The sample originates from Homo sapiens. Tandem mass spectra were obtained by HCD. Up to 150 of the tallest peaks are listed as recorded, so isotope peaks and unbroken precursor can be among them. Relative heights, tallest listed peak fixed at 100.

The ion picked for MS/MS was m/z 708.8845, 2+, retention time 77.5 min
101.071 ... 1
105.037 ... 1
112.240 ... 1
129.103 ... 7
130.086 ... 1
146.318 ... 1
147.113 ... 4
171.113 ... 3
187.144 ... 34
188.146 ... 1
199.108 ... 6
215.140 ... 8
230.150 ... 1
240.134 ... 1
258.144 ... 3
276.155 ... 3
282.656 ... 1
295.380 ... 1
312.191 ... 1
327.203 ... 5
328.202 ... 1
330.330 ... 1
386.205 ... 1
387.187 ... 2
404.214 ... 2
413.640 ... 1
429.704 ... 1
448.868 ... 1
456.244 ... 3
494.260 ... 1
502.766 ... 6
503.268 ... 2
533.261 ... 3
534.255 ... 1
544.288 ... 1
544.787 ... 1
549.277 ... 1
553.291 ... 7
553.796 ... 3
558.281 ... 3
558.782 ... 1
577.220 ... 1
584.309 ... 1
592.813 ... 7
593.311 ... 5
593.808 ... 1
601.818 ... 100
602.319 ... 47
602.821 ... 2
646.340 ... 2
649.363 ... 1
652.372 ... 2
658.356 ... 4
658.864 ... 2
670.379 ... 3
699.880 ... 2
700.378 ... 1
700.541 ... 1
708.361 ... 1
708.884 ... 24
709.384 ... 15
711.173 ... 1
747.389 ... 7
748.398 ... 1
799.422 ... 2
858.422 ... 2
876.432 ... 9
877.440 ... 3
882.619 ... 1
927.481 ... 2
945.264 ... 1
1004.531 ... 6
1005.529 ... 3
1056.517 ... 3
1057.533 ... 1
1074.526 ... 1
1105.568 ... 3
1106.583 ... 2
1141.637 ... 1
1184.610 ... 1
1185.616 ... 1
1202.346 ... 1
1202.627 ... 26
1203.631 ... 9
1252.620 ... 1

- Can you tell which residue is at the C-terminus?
  Lysine [K].

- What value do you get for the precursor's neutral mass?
  From (m/z − 1.00728) × 2 we get 1415.754 Da.

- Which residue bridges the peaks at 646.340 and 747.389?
  The gap is 101.049, which matches threonine (T), residue mass 101.048.

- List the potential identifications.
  {"TLPTKETIEQEK": "confident, 99%"}

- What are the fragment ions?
  m/z 101.071: Q immonium
m/z 129.103: y1-18
m/z 130.086: y1-17
m/z 147.113: y1
m/z 171.113: int. PT-28
m/z 187.144: a2
m/z 188.146: a2 iso1
m/z 199.108: int. PT
m/z 215.140: b2
m/z 230.150: int. TK
m/z 258.144: y2-18
m/z 276.155: y2
m/z 312.191: b3
m/z 327.203: int. PTK
m/z 386.205: y3-18
m/z 387.187: y3-17
m/z 404.214: y3
m/z 456.244: int. PTKE
m/z 502.766: y8^2
m/z 503.268: y8^2 iso1
m/z 533.261: y4
m/z 544.288: y9-18^2
m/z 544.787: y9-18^2 iso1
m/z 553.291: y9^2
m/z 553.796: y9^2 iso1
m/z 592.813: y10-18^2
m/z 593.311: y10-18^2 iso1
m/z 593.808: y10-18^2 iso2
m/z 601.818: y10^2
m/z 602.319: y10^2 iso1
m/z 602.821: y10^2 iso2
m/z 646.340: y5
m/z 652.372: b6-18
m/z 658.356: y11^2
m/z 670.379: b6
m/z 699.880: prec-18^2
m/z 700.378: prec-18^2 iso1
m/z 708.884: prec^2
m/z 709.384: prec^2 iso1
m/z 747.389: y6
m/z 748.398: y6 iso1
m/z 858.422: y7-18
m/z 876.432: y7
m/z 877.440: y7 iso1
m/z 1004.531: y8
m/z 1005.529: y8 iso1
m/z 1105.568: y9
m/z 1184.610: y10-18
m/z 1185.616: y10-18 iso1
m/z 1202.627: y10
m/z 1203.631: y10 iso1

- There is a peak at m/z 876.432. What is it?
  The signal at m/z 876.432 is annotated y7: the last 7 residues (ETIEQEK), charge 1+.

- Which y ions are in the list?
  y1, y2, y3, y4, y5, y6, y7, y8, y9, y10 and y11.